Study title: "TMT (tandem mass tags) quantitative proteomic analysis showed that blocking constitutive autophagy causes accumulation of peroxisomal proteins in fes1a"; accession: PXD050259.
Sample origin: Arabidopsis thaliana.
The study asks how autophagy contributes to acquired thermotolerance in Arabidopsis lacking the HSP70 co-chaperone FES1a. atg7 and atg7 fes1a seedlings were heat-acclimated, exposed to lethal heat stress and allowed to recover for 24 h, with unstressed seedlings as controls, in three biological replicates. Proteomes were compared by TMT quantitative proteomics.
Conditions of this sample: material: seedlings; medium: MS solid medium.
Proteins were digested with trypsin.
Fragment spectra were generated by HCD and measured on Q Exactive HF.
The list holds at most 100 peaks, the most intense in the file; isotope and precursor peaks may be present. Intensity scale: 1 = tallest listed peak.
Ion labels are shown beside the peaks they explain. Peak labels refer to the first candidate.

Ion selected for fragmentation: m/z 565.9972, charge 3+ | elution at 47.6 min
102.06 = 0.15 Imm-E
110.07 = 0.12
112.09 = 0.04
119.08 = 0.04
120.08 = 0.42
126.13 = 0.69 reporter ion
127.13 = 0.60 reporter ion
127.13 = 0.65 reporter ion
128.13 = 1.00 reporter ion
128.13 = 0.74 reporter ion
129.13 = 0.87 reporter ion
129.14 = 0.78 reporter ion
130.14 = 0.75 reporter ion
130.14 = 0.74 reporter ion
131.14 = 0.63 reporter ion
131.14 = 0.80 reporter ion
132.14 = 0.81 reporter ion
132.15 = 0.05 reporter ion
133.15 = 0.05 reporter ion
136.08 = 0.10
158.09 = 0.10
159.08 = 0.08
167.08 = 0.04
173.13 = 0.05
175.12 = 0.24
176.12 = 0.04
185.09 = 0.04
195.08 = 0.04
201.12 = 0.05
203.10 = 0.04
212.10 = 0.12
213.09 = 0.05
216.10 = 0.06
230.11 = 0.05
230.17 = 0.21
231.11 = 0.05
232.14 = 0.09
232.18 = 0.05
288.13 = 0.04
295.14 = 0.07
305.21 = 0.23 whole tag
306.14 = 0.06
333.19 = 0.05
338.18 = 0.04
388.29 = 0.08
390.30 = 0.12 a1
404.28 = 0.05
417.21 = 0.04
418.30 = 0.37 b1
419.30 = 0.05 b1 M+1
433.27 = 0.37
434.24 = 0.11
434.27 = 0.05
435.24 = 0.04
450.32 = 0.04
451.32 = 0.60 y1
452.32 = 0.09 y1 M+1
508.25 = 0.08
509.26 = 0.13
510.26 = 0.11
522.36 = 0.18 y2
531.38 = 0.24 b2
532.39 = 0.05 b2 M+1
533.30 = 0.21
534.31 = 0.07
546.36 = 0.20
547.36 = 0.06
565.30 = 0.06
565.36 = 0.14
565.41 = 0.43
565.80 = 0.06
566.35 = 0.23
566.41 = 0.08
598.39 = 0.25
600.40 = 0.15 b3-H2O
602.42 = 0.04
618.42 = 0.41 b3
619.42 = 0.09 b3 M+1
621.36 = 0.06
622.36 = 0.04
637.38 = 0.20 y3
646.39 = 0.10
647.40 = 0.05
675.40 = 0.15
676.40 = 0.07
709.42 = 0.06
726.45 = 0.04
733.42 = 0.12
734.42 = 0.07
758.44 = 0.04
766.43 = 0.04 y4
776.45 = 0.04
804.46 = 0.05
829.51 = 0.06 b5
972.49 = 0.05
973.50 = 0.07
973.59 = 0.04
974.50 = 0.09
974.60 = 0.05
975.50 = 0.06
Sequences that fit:
#1 [+304.2071]-IISPNTEDAK[+304.2071]	0.99
Modified residues: a TMTpro tag on the N-terminus and a TMTpro tag on K10; Elemental formula: C62[13C]14H128N14[15N]4O24; Calculated monoisotopic mass: 1694.9700 Da; Error: -0.1 ppm; Bond coverage: 8 of 9; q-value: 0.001; Measured neutral mass: 1694.970 Da